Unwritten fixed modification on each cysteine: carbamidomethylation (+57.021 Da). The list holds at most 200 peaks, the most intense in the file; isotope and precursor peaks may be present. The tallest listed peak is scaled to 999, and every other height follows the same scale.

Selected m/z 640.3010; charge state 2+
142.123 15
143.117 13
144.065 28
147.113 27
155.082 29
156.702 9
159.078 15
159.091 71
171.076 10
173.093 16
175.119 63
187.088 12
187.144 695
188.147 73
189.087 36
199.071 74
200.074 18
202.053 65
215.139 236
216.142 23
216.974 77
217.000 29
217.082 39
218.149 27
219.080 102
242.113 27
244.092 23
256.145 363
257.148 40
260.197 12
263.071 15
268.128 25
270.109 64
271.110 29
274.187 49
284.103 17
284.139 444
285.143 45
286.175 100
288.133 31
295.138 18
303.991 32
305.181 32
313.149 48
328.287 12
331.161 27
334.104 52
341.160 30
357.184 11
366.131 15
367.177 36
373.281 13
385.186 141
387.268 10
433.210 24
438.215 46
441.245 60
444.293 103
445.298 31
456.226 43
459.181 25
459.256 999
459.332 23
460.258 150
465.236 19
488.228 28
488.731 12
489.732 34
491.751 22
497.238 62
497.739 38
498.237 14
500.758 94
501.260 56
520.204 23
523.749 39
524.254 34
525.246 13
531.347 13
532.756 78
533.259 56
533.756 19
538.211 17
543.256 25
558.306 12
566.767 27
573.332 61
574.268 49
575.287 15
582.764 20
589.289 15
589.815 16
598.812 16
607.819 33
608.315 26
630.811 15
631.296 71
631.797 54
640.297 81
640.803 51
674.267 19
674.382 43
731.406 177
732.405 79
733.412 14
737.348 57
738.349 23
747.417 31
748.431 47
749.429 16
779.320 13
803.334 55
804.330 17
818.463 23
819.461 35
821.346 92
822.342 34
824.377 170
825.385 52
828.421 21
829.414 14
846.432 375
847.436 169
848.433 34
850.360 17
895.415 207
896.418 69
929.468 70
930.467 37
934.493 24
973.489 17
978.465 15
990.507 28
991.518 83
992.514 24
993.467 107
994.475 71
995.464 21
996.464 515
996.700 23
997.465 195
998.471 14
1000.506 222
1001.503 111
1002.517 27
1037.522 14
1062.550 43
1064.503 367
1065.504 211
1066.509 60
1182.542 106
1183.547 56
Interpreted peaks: y1 147.11 | int(PG) 155.08 | int(AS) 159.08 | immonium W 159.09 | int(TA) 173.09 | y2 218.15 | int(PGS) 242.11 | a2 256.15 | a2 13C 257.15 | int(DPG) 270.11 | int(DPG) 13C 271.11 | b2 284.14 | b2 13C 285.14 | int(WT) 288.13 | y3 305.18 | int(PGSA) 313.15 | int(SYD) 366.13 | b3-H2O 367.18 | b3 385.19 | b4-H2O 438.22 | y5-H2O 441.25 | b4 456.23 | y5 459.26 | y5 13C 460.26 | y10-H2O²⁺ 489.73 | b5-H2O 525.25 | b5 543.26 | y11-H2O²⁺ 582.76 | parent-H2O²⁺ 631.30 | parent-H2O²⁺ 13C 631.80 | parent²⁺ 640.30 | parent²⁺ 13C 640.80 | y7 737.35 | y7 13C 738.35 | b7-H2O 803.33 | b7 821.35 | b7 13C 822.34 | y8 824.38 | y8 13C 825.39 | y9 895.42 | y9 13C 896.42 | y10 996.46 | y10 13C 997.47 | y10 13C2 998.47 | y11 1182.54 | y11 13C 1183.55
Assignment: PWTASYDPGSAK, probability 99%
Mass error: -0.5 ppm
Bond coverage: 9 of 11
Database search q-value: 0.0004
From protein: Carbonic anhydrase 3 (CA3, Q3SZX4)
Location: 46-57
Taxon: Bos taurus
Observed mass: 1278.587 Da
Residues whose order the peaks leave open: Y6-D7, P8-G9

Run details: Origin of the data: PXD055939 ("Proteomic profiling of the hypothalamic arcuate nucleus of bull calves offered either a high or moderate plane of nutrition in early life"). Sample from Bos taurus. The sample: material: hypothalamic arcuate nucleus. The digestion used trypsin. Measured on Q Exactive HF (HCD).